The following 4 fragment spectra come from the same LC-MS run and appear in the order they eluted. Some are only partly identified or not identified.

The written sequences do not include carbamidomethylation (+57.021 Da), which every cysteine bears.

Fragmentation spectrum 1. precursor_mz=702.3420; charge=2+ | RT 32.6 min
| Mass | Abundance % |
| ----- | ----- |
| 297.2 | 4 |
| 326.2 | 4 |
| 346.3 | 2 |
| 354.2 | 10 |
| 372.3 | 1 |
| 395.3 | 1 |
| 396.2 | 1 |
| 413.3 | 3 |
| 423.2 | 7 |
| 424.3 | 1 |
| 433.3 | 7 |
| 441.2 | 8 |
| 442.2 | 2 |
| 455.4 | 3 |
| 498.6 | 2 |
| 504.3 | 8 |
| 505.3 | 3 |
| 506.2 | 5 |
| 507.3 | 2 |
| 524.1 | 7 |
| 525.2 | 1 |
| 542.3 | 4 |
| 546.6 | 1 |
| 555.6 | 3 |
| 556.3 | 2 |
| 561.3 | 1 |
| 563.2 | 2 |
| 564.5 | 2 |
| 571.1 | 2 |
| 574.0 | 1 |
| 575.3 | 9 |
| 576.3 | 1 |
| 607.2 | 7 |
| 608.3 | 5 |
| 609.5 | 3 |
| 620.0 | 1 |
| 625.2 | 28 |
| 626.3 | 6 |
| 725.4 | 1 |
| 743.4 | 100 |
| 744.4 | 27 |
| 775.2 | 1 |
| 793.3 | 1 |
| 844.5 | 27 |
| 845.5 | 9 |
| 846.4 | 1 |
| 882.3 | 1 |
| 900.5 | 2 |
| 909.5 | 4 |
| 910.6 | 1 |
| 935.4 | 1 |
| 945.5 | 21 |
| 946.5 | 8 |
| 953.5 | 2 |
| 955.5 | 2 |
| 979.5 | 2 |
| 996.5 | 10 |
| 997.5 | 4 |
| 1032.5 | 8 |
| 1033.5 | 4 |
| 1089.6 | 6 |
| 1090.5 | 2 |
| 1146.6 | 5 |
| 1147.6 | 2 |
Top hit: no confident match
Measured neutral mass: 1402.669 Da

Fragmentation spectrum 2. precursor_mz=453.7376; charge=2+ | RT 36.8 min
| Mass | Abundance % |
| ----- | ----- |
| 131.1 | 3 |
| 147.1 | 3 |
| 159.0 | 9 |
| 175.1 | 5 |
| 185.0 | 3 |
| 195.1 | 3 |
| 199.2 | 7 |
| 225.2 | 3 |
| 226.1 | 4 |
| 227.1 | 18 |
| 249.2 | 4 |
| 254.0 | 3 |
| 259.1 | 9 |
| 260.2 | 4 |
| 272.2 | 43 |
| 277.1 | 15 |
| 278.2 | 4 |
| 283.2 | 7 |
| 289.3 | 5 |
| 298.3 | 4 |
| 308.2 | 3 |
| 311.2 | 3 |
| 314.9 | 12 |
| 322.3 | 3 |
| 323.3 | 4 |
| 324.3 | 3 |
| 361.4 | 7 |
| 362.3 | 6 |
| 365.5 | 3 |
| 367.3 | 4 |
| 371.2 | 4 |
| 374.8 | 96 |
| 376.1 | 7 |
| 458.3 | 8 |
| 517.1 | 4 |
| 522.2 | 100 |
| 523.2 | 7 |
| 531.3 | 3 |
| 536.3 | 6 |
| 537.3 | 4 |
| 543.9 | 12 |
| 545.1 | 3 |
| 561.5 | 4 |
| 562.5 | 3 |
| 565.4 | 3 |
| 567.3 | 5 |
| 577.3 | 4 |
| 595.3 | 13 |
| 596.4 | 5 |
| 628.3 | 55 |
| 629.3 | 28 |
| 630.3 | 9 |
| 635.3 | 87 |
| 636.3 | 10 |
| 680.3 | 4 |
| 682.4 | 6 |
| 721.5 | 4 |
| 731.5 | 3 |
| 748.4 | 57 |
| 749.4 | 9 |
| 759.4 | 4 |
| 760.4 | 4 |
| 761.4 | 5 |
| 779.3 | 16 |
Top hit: SALICQSK
Match confidence: 0.75
Competing matches: something unlisted [0.25]
Measured neutral mass: 905.461 Da
Fragment matches:
131.1 a2
147.1 y1
159.0 b2
272.2 b3
374.8 y6 2+
522.2 y4
523.2 y4 13C
635.3 y5
636.3 y5 13C
748.4 y6
749.4 y6 13C
760.4 b7

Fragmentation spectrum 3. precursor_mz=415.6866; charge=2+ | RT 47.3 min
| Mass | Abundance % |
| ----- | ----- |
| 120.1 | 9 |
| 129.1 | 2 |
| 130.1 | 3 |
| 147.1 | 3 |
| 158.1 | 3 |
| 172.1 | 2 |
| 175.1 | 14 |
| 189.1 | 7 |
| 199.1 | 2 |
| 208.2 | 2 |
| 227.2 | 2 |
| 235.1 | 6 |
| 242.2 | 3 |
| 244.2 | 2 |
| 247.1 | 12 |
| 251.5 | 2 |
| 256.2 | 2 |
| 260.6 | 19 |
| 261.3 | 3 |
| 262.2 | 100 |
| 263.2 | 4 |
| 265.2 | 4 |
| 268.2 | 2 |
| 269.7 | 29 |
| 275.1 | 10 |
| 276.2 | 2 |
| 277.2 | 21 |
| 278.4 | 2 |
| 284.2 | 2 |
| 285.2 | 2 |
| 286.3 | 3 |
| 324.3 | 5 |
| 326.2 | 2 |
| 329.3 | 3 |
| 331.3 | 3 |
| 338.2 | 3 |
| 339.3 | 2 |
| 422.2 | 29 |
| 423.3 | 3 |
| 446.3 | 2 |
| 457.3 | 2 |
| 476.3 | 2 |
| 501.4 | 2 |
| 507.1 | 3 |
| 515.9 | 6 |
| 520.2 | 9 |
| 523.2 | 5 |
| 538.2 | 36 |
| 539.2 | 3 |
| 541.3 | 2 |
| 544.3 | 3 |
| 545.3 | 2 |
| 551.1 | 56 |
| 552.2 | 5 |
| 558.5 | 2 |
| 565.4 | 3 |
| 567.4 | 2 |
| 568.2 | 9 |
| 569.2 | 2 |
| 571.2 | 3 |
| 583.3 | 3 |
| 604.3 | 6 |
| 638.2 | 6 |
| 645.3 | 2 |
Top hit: none found
Measured neutral mass: 829.359 Da

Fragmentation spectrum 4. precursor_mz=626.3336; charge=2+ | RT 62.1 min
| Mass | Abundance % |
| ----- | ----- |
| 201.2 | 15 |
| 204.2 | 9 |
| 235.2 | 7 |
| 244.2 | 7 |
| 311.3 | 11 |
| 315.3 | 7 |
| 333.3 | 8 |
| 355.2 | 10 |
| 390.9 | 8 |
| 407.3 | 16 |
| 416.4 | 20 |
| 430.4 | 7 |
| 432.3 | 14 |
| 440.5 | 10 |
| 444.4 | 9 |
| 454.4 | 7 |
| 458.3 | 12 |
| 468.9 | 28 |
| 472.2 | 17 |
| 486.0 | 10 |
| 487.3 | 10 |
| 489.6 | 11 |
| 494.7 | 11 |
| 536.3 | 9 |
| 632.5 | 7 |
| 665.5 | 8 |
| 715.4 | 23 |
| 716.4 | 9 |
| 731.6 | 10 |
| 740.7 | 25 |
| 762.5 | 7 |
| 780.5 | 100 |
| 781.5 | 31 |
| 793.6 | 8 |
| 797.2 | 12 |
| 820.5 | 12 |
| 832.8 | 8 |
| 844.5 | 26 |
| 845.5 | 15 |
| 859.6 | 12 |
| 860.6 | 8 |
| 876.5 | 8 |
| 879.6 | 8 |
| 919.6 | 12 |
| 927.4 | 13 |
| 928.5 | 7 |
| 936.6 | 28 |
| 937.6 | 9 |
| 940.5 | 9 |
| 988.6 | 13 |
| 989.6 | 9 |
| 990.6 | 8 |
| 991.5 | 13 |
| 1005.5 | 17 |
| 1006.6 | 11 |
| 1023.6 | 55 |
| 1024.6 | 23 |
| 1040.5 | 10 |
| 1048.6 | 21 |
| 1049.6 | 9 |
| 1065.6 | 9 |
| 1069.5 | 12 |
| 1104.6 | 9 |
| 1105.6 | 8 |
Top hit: SLDGVYKNLDK
Match confidence: 0.95
Chemical formula: C55H90N14O19; Error: +1.6 ppm; Intensity explained: 33%; Measured neutral mass: 1250.653 Da
Fragment matches:
201.2 b2
244.2 y2-H2O
355.2 b4-H2O
390.9 y6 2+
440.5 y7 2+
454.4 b5-H2O
468.9 y8 2+
472.2 b5
762.5 y6-H2O
780.5 y6
781.5 y6 13C
859.6 b8-H2O
860.6 b8-H2O 13C
879.6 y7
936.6 y8
937.6 y8 13C

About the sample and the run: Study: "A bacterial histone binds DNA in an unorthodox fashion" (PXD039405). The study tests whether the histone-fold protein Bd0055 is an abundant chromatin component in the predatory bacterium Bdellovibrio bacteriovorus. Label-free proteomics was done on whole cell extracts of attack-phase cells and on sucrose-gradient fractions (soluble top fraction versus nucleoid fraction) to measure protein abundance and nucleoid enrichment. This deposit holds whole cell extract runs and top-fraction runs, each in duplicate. Sample details: organism: Bdellovibrio bacteriovorus; material: cells; extract: sucrose gradient top fraction (soluble cytosolic proteins); method: LTQ Orbitrap Velos, CID, 120 min stepped gradient. Digestion was done with trypsin. Fragmentation | CID. Fragments were measured at unit resolution, so match them within 0.5 m/z.